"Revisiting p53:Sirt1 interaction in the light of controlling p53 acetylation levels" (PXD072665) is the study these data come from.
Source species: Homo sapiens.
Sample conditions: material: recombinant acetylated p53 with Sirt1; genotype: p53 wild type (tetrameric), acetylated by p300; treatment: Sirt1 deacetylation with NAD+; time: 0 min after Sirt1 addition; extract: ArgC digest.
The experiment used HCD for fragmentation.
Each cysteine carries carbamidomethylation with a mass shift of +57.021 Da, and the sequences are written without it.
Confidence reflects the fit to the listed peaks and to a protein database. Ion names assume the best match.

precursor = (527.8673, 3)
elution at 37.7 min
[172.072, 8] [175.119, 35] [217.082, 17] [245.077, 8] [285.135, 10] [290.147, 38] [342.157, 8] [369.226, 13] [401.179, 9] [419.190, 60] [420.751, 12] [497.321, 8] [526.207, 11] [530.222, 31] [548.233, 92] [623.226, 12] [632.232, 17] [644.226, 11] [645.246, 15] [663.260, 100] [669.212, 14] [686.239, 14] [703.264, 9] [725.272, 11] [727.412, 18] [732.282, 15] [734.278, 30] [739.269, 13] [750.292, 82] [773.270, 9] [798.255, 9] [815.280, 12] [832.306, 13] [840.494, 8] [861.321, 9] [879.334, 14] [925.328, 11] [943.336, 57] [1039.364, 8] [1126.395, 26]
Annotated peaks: y1 +R at 175.119, y2 +D at 290.147, y3 +E at 419.190, y4 +E at 548.233, y5 +D at 663.260, y6 +S at 750.292, y7 +E at 879.334, y8 +C at 1039.364, y9 +S at 1126.395, y10++ +H at 632.232, y12++ +GF at 734.278, b2 +NG at 172.072, b6 at 703.264, b7 +E at 832.306, y3-H2O at 401.179, y4-H2O at 530.222, y5-H2O at 645.246, y6-H2O at 732.282, y7-H2O at 861.321, y10-H2O++ at 623.226, y12-H2O++ at 725.272, b5-NH3 at 526.207, b6-NH3 at 686.239, b7-NH3 at 815.280, int ES at 217.082, int DE at 245.077, int FH at 285.135, int GFH at 342.157
Proposed peptides:
1) NGFHSCESDEEDR (0.99)
Modified residues: only the fixed ones
Molecular formula: C61H88N20O28S
Cleavages seen: 12 of 12
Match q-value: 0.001
Protein: NAD-dependent protein deacetylase sirtuin-1 (SIRT1, Q96EB6)
Protein positions: 155-167
Neutral mass: 1580.580 Da
Termini: one end was not made by the enzyme